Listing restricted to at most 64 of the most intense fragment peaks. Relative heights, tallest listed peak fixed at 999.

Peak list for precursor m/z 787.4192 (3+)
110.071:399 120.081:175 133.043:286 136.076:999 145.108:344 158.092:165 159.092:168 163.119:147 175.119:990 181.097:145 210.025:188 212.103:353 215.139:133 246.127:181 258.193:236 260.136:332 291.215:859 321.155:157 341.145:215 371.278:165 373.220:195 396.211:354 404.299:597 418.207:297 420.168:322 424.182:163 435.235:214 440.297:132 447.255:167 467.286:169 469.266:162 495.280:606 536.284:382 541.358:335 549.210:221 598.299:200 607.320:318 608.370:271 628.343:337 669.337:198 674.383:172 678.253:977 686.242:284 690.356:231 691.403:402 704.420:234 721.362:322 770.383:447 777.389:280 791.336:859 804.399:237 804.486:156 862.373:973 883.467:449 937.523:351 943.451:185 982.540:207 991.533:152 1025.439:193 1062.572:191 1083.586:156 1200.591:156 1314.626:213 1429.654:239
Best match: [iTRAQ4plex]-NHVITIDPNETVLTAYPYR
Probability: 0.99
Competing matches: n/a
Modified residues: an iTRAQ 4-plex tag on the N-terminus; Formula: C104[13C]3H166N27[15N]O32; Monoisotopic mass: 2359.2294 Da; Bond coverage: 12 of 18; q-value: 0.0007; Species: Mus musculus
Peak assignments:
mz,ion
110.071,imm. H
136.076,imm. Y
145.108,cleaved tag
158.092,y1-NH3
175.119,y1
321.155,y2-NH3
341.145,int. PNE
396.211,b2
418.207,y3-NH3
435.235,y3
467.286,a3
469.266,b7++
495.280,b3
598.299,y4
608.370,b4
669.337,y5
691.403,b5-H2O
770.383,y6
804.486,b6-H2O
883.467,y7
937.523,b7
982.540,y8
1083.586,y9

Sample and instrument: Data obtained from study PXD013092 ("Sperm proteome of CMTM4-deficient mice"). Sampled organism(s): Mus musculus. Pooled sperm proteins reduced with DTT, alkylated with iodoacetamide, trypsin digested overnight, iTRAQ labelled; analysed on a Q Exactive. Sample details: material: sperm; itraq mix: Cmtm4 knockout and wild type. Digestion was done with trypsin. The instrument in this experiment was Q Exactive.